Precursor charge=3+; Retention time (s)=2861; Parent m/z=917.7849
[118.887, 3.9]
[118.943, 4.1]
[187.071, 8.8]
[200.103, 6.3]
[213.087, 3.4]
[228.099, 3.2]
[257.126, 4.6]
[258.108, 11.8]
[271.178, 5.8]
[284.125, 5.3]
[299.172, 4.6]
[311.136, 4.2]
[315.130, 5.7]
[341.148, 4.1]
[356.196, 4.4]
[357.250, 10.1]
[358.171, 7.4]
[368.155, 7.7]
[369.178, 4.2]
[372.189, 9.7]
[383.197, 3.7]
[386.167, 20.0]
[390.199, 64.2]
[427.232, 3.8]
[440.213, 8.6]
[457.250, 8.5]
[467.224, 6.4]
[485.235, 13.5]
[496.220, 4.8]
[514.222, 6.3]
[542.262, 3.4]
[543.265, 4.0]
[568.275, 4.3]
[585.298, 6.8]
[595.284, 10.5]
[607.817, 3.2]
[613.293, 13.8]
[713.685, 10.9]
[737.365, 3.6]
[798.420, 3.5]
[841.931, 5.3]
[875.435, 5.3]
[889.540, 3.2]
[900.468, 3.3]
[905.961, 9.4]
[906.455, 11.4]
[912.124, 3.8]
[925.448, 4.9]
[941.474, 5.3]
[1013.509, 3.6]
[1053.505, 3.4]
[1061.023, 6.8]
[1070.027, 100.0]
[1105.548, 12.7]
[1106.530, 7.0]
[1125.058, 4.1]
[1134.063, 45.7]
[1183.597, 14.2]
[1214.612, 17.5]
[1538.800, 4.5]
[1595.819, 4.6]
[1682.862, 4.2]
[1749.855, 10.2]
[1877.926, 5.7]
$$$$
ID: GEAGAVGAP[Oxidation]GSAGASGP[Oxidation]GGLP[Oxidation]GERGAAGIP[Oxidation]GGK (toss-up, 40%)
Neutral mass: 2750.333 Da
Peak assignments: 1538.800 = y17; 1595.819 = y18; 798.420 = y18^2+; 1682.862 = y19; 841.931 = y19^2+; 905.961 = y21^2+; 941.474 = y22^2+; 1013.509 = y24^2+; 1070.027 = y25^2+; 1105.548 = y26^2+; 1134.063 = y27^2+; 1183.597 = y28^2+; 187.071 = b2; 258.108 = b3; 315.130 = b4; 386.167 = b5; 485.235 = b6; 542.262 = b7; 613.293 = b8; 356.196 = y4-18; 1061.023 = y25-18^2+; 1125.058 = y27-18^2+; 368.155 = b5-18; 467.224 = b6-18; 595.284 = b8-18; 358.171 = a5; 585.298 = a8; 200.103 = internal AGA; 228.099 = internal GP[Oxidation]G; 257.126 = internal GAAG; 299.172 = internal AGAV; 906.455 = y21^2+ 13C

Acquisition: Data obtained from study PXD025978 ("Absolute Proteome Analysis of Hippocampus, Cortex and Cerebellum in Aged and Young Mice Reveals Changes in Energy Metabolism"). Sample: Mus musculus. Experimental condition: strain: C57BL/10J; extract: SDS lysate, MED FASP LysC and trypsin digest. The protease here was trypsin. Tandem mass spectra were obtained on Q Exactive HF by means of HCD fragmentation.